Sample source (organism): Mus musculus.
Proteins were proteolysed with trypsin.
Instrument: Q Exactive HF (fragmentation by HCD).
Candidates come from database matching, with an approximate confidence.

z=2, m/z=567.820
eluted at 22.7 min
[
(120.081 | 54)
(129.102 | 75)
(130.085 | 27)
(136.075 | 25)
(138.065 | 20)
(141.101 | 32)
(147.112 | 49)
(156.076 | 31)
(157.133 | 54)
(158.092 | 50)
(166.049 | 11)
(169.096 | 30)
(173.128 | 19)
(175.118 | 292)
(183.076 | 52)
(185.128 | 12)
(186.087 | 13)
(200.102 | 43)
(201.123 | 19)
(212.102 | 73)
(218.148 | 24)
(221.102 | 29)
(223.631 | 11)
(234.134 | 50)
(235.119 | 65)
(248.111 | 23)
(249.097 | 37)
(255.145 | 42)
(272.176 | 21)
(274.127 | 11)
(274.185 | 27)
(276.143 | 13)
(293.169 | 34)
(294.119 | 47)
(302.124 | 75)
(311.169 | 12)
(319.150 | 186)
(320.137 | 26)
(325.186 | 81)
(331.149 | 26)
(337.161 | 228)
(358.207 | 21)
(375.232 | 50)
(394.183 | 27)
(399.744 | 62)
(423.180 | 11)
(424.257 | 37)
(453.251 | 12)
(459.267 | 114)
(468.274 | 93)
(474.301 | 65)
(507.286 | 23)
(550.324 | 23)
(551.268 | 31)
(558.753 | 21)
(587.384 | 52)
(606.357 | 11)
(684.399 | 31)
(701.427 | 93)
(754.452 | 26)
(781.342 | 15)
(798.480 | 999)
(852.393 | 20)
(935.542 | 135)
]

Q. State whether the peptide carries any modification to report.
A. Nope.

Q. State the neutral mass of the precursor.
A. 1133.625 Da. Working: subtract the proton mass 1.00728 from the m/z, then multiply by 2.

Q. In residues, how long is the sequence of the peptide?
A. 10 amino acid residues.

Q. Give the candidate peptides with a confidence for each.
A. {"AQHPNIVTVR": "very high, 99%"}

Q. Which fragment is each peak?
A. 798.480 [y7+]; 175.118 [y1+]; 337.161 [b3+]; 319.150 [b3-H2O+]; 935.542 [y8+]; 459.267 [y8-H2O++]; 701.427 [y6+]; 468.274 [y8++]; 325.186 [internal PNI]; 212.102 [internal PN]; 235.119 [internal HP]; 474.301 [y4+]; 399.744 [y7++]; 587.384 [y5+]; 183.076 [b2-NH3+]; 375.232 [y3+]; 158.092 [y1-NH3+]; 200.102 [b2+]; 424.257 [internal PNIV]; 684.399 [y6-NH3+]; 274.185 [y2+]; 320.137 [b3-NH3+]; 358.207 [y3-NH3+]; 201.123 [internal VT]; 173.128 [internal VT-CO]

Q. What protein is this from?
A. Cyclin-dependent kinase 11B (Cdk11b, P24788), residues 481 to 490.

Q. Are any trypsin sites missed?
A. None.

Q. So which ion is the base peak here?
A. At m/z 798.480: y7+, corresponding to the last 7 residues (PNIVTVR), charge 1+.

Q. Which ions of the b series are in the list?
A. b2 and b3.